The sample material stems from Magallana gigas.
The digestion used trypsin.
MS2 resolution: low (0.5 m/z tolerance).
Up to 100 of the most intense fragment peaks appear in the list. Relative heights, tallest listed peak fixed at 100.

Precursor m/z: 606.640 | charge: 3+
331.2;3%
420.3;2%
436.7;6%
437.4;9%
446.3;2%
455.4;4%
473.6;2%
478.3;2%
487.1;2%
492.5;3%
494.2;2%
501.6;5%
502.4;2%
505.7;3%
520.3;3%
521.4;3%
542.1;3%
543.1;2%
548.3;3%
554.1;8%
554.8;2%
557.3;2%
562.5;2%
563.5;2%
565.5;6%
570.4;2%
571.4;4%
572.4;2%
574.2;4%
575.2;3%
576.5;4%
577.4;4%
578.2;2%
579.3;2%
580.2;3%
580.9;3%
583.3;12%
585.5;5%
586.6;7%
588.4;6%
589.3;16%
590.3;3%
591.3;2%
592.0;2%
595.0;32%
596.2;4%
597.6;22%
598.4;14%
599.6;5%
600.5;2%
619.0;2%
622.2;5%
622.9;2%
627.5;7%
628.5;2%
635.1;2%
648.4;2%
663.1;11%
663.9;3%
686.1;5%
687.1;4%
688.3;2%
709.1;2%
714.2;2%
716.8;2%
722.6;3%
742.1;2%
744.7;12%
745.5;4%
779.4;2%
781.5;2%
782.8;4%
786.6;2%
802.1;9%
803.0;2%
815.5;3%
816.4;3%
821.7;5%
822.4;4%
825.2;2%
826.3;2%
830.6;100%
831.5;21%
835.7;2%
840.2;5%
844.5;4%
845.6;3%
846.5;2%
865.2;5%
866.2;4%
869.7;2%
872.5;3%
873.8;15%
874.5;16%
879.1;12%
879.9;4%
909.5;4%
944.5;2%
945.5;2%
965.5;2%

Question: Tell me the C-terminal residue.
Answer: Lysine, i.e. K.

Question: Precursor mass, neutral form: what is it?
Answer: 1816.898 Da, which is the difference m/z − 1.00728 multiplied by 3.

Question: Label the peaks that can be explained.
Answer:
m/z 588.4: y5
m/z 663.1: y12 2+
m/z 744.7: y13 2+
m/z 802.1: y14 2+
m/z 830.6: y15 2+
m/z 554.1: y15 3+
m/z 873.8: y16 2+
m/z 583.3: y16 3+
m/z 331.2: b4
m/z 494.2: b5
m/z 779.4: b8

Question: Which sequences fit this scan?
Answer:
1. ASGDYATIISHNPDTKK	99%